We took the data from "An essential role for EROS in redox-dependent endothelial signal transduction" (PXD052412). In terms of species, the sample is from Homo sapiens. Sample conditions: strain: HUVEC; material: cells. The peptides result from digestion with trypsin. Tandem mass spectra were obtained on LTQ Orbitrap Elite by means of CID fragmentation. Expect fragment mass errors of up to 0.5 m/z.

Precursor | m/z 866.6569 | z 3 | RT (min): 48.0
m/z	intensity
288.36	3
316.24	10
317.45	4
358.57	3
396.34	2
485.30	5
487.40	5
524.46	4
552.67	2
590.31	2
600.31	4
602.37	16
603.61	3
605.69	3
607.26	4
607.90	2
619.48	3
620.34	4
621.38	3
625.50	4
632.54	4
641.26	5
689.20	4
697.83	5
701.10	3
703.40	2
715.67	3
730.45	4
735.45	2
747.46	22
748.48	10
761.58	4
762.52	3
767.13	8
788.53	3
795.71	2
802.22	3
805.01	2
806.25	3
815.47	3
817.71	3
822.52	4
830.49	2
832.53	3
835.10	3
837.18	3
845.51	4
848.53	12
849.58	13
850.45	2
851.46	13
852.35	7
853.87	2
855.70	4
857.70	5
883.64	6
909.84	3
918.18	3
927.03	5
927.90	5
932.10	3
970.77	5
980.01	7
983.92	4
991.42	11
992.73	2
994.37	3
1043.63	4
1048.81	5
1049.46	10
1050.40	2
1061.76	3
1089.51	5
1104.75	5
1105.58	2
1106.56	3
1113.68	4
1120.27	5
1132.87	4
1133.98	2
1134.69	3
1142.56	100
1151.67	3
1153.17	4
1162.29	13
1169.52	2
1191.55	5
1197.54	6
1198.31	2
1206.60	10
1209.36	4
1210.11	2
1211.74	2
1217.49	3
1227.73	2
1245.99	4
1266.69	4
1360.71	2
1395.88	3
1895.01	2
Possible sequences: {"WEGEDEDEDVKDNWDDDDDEK": 0.99}
Modified residues: none; Formula: C106H144N26O51; Mass error: +0.6 ppm; Explained intensity: 18%; Backbone bonds with an ion: 9 of 20; From protein: Eukaryotic translation initiation factor 3 subunit J (EIF3J, O75822); Location: 39-59
Peak identities: 316.24 b2, 697.83 y11²⁺, 747.46 y12²⁺, 851.46 y7, 852.35 y7 iso1, 927.03 y15²⁺, 932.10 b15²⁺, 991.42 y16²⁺, 1162.29 b19²⁺, 1206.60 y20²⁺